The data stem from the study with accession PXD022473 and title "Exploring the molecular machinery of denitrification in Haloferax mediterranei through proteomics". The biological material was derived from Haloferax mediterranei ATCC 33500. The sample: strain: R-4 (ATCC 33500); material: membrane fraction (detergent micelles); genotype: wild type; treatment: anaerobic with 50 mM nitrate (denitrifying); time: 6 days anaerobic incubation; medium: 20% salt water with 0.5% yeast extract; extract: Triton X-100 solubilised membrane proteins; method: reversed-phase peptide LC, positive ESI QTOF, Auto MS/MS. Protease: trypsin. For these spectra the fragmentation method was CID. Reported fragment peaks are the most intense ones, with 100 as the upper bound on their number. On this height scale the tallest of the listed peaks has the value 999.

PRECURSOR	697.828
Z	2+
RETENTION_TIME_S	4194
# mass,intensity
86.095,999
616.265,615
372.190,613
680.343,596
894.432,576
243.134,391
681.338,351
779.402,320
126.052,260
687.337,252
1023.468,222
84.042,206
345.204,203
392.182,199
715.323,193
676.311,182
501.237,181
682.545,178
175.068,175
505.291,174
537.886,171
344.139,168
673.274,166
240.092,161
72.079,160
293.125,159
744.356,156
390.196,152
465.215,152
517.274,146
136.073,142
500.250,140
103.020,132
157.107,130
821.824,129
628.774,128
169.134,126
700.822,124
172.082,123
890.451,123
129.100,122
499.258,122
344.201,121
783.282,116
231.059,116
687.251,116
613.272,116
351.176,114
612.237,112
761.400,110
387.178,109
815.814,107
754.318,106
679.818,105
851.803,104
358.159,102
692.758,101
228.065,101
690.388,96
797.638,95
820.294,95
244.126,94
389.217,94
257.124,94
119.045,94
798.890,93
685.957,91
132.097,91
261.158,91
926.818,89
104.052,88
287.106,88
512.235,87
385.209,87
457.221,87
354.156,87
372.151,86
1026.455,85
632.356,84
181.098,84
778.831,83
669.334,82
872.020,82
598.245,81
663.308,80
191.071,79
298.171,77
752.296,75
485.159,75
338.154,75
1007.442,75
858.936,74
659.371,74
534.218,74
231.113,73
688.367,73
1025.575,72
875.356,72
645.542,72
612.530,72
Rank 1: [Gln->pyro-Glu]-QFLEDVYQQNK
Confidence: strong
Mods: cyclisation to pyroglutamate on the N-terminus
Share of listed intensity explained: 38%
Bond coverage: 7 of 10
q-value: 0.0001
Order not fixed by the main ion series: Q1-L3, N10-K11
Explained peaks:
  261.16 y2
  389.22 y3
  517.27 y4
  680.34 y5
  779.40 y6
  894.43 y7
  1023.47 y8
  512.24 y8^2
  372.19 b3
  501.24 b4
  616.27 b5
  715.32 b6
  244.13 y2-NH3
  500.25 y4-NH3
  663.31 y5-NH3
  598.25 b5-H2O
  231.11 a2
  344.20 a3
  687.34 a6
  358.16 LED internal
  72.08 imm V
  86.10 imm L/I